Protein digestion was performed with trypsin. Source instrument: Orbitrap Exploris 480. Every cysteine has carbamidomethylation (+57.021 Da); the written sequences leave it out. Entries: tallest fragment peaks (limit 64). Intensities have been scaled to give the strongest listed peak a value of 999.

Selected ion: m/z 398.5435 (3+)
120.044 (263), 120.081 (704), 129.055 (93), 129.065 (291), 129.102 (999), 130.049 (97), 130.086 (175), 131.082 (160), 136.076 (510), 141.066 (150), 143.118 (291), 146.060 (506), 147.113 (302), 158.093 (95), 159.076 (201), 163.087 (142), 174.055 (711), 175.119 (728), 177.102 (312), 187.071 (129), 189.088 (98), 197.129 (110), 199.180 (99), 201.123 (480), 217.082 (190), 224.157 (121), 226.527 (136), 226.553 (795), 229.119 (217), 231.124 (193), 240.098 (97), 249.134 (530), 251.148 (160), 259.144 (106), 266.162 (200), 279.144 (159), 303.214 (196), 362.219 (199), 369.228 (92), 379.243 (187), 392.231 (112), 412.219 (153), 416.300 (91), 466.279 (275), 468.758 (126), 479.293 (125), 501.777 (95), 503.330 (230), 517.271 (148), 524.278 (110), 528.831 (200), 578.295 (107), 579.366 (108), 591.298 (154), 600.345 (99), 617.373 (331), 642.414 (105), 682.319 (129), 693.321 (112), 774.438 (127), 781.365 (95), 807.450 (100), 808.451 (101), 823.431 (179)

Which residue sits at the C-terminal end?
Arginine, R.

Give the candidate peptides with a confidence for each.
EQIDEIYKR, confident, 99%

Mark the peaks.
175.119 y1
136.076 Imm-Y
466.279 y3
303.214 y2
823.431 y6
412.219 y6^2
468.758 y7^2
524.278 y8-17^2
579.366 y4
240.098 b2-18
158.093 y1-17

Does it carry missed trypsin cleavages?
1 left uncut: after K8.